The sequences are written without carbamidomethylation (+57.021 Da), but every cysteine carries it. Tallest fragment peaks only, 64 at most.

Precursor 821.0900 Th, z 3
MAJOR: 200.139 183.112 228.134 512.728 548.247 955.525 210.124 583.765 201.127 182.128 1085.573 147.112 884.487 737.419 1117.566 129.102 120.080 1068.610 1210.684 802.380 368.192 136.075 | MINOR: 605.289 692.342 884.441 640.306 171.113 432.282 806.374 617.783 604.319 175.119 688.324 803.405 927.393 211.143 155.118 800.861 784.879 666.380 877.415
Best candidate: QVPAAQVHDSAM[Oxidation]AALAFAYASVVK (0.90)
Elemental formula: C110H173N29O33S; Monoisotopic mass: 2460.2471 Da; Share of listed intensity explained: 58%; Bonds covered: 10 of 23; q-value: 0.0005; Observed mass: 2460.248 Da; Order not fixed by the main ion series: Q1-V2, P3-V7, H8-M12, Y19-A20, S21-V23
Fragment assignments:
147.112 → y1+
432.282 → y4+
666.380 → y6+
737.419 → y7+
884.487 → y8+
955.525 → y9+
1068.610 → y10+
1210.684 → y12+
884.441 → y17++
1117.566 → y22++
228.134 → b2+
129.102 → y1-H2O+
1085.573 → y22-CH4SO++
210.124 → b2-H2O+
617.783 → b12-NH3++
688.324 → b14-H2O++
200.139 → a2+
368.192 → internal-PAAQ
604.319 → internal-PAAQVH
120.080 → F immonium
136.075 → Y immonium

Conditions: Sample details: material: biological traces on historical clothing; extract: SDS-PAGE single band, trypsin digest. Proteins were cut into peptides with trypsin. MS used: Orbitrap Astral.